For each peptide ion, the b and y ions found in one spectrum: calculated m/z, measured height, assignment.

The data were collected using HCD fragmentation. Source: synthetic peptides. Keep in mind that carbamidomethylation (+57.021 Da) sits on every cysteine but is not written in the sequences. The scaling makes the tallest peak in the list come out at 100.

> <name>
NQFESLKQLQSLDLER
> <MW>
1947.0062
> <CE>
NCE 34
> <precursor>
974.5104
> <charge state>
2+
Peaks
175.119(33%)(y1+) 243.109(100%)(b2+) 304.162(6%)(y2+) 390.177(40%)(b3+) 417.246(61%)(y3+)
519.220(13%)(b4+) 532.273(15%)(y4+) 606.252(9%)(b5+) 615.346(9%)(y10++) 645.357(8%)(y5+)
719.336(3%)(b6+) 732.389(30%)(y6+) 779.925(4%)(y13++) 853.460(12%)(y14++) 860.447(33%)(y7+)
917.489(3%)(y15++) 973.531(55%)(y8+) 975.489(33%)(b8+) 1088.573(5%)(b9+) 1101.590(74%)(y9+)
1229.685(60%)(y10+) 1342.769(21%)(y11+) 1429.801(40%)(y12+) 1531.775(3%)(b13+) 1558.844(21%)(y13+)
1705.912(20%)(y14+)
$$$$

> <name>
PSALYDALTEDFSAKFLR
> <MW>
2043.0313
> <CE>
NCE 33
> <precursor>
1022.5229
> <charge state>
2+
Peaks
175.119(13%)(y1+) 185.092(17%)(b2+) 256.129(91%)(b3+) 288.203(5%)(y2+) 369.213(43%)(b4+)
435.271(14%)(y3+) 532.277(14%)(b5+) 563.366(7%)(y4+) 607.314(2%)(y10++) 634.404(7%)(y5+)
647.304(26%)(b6+) 699.375(4%)(y12++) 718.341(13%)(b7+) 721.436(11%)(y6+) 756.888(3%)(y13++)
831.425(4%)(b8+) 838.420(5%)(y14++) 868.504(51%)(y7+) 894.962(5%)(y15++) 930.481(2%)(y16++)
973.997(3%)(y17++) 983.531(28%)(y8+) 1112.573(37%)(y9+) 1176.542(2%)(b11+) 1213.621(100%)(y10+)
1326.705(59%)(y11+) 1397.742(56%)(y12+) 1512.769(62%)(y13+) 1675.833(50%)(y14+) 1788.917(8%)(y15+)
1859.954(3%)(y16+)
$$$$

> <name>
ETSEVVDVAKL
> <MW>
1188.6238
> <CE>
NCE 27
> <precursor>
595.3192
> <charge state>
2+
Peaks
132.102(8%)(y1+) 231.098(21%)(b2+) 260.197(32%)(y2+) 318.130(3%)(b3+) 331.234(25%)(y3+)
372.237(1%)(y7++) 430.302(17%)(y4+) 436.758(1%)(y8++) 447.172(9%)(b4+) 480.274(5%)(y9++)
530.798(3%)(y10++) 545.329(57%)(y5+) 546.241(7%)(b5+) 644.398(100%)(y6+) 645.309(2%)(b6+)
743.466(61%)(y7+) 760.336(3%)(b7+) 859.404(1%)(b8+) 872.509(19%)(y8+) 930.441(3%)(b9+)
959.541(63%)(y9+) 1060.589(5%)(y10+)
$$$$

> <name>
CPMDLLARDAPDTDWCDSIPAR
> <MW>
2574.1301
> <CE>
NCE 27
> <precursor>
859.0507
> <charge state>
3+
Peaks
175.119(85%)(y1+) 343.209(62%)(y3+) 389.131(68%)(b3+) 572.268(43%)(b10++) 658.352(64%)(y6+)
786.345(40%)(b14++) 818.383(87%)(y7+) 923.413(100%)(y16++) 979.955(57%)(y17++) 1004.462(80%)(y8+)
1036.497(89%)(y18++) 1094.010(49%)(y19++) 1143.529(60%)(b10+) 1220.536(57%)(y10+) 1432.616(71%)(y12+)
$$$$

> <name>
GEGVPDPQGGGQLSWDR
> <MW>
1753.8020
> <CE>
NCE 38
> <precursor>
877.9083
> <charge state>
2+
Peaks
175.119(24%)(y1+) 187.071(31%)(b2+) 244.093(58%)(b3+) 290.146(5%)(y2+) 343.161(5%)(b4+)
476.225(7%)(y3+) 552.265(2%)(y10++) 563.257(18%)(y4+) 600.791(31%)(y11++) 658.305(1%)(y12++)
676.341(8%)(y5+) 706.831(2%)(y13++) 804.400(4%)(y6+) 861.421(6%)(y7+) 918.443(13%)(y8+)
975.464(66%)(y9+) 1103.523(12%)(y10+) 1200.576(100%)(y11+) 1315.603(4%)(y12+) 1412.655(17%)(y13+)
$$$$

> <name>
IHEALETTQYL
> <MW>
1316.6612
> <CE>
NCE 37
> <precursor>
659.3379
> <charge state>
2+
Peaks
132.102(93%)(y1+) 251.150(100%)(b2+) 295.165(74%)(y2+) 380.193(73%)(b3+) 451.230(92%)(b4+)
564.314(83%)(b5+) 693.357(84%)(b6+) 794.404(35%)(b7+)
$$$$

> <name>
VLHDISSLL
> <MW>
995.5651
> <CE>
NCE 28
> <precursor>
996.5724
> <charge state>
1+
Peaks
350.219(41%)(b3+) 465.246(100%)(b4+) 578.330(96%)(b5+) 647.361(19%)(y6+) 665.362(46%)(b6+)
752.394(46%)(b7+) 784.420(47%)(y7+) 865.478(66%)(b8+) 897.504(6%)(y8+)
$$$$